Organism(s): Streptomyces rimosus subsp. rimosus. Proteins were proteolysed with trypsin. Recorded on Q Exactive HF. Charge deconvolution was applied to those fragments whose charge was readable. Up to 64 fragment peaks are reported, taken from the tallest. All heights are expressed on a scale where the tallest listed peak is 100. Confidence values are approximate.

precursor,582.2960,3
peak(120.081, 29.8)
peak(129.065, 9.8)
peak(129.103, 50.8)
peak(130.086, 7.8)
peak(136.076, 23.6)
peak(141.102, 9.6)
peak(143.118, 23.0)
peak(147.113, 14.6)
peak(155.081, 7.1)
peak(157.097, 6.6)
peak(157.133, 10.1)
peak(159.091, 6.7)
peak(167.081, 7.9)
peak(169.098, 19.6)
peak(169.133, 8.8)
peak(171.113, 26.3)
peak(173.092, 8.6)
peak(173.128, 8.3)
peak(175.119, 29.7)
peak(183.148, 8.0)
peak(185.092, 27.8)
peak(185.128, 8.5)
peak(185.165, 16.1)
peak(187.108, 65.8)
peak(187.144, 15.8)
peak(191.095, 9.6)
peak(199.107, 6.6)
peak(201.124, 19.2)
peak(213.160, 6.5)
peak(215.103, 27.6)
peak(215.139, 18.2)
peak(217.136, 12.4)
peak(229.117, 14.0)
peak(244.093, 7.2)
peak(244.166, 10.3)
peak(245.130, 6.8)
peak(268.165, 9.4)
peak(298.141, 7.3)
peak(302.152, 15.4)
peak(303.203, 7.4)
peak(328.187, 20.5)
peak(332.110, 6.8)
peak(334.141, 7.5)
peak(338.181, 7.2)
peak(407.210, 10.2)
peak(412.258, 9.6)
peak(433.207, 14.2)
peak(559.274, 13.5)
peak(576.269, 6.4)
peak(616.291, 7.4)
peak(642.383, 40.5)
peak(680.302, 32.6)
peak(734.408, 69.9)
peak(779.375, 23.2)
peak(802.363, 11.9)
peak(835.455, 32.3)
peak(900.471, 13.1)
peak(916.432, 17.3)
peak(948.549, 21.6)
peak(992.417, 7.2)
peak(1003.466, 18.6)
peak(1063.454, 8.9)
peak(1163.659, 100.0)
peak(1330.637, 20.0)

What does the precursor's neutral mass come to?
Using (m/z − 1.00728) × 3, the mass is 1743.866 Da.

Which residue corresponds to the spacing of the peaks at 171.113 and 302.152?
The residue mass of methionine (M) is 131.040, which matches the gap of 131.039.

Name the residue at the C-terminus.
Arginine, symbol R.

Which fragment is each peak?
680.302 is y6, 175.119 is y1, 171.113 is b2, 779.375 is y7, 143.118 is a2, 1330.637 is y12, 1003.466 is y9, 916.432 is y8, 302.152 is b3, 407.210 is y3, 616.291 is y11^2

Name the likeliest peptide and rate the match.
LGMLVDLSHVSADTMR
Reliability: 99%

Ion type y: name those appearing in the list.
y1, y3, y6, y7, y8, y9, y11 and y12.

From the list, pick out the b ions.
b2 and b3.

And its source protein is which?
Membrane dipeptidase (Peptidase family M19) (SRIMR7_24930, A0ABY3Z503), residues 186 to 201.

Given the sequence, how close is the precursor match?
That is an error of +0.8 ppm, since the calculated m/z is 582.2955.